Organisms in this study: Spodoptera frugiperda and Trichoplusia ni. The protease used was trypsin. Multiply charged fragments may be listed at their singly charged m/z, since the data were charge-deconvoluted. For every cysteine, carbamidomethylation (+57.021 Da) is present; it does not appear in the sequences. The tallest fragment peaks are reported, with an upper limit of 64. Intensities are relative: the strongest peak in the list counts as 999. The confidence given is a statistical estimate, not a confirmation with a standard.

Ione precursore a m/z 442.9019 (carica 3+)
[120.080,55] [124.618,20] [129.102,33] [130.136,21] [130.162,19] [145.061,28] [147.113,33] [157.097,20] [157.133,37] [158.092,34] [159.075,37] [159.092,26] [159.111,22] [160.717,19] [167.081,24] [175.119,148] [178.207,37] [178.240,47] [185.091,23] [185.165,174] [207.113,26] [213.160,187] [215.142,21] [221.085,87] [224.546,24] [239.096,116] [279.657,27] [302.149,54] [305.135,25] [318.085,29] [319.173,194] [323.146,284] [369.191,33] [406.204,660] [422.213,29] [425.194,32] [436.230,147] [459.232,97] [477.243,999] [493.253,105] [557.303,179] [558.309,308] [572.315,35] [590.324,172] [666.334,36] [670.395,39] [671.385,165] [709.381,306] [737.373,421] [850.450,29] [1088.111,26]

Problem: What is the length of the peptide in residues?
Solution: A total of 13 residues.

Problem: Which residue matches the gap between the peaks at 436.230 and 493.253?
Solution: A residue mass of 57.021, that of glycine (G), matches the observed gap of 57.023.

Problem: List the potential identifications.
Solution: ANHIGPFLASGSR
Confidence in the match: 0.99

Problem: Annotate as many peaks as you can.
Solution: 175.119 = y1, 319.173 = y3, 406.204 = y4, 477.243 = y5, 590.324 = y6, 323.146 = b3, 436.230 = b4, 493.253 = b5, 737.373 = b7, 369.191 = b7^2, 850.450 = b8, 302.149 = y3-17, 459.232 = y5-18, 572.315 = y6-18, 305.135 = b3-18, 158.092 = a2, 709.381 = a7, 145.061 = internal SG, 159.075 = internal AS, 422.213 = internal NHIG, 120.080 = imm. F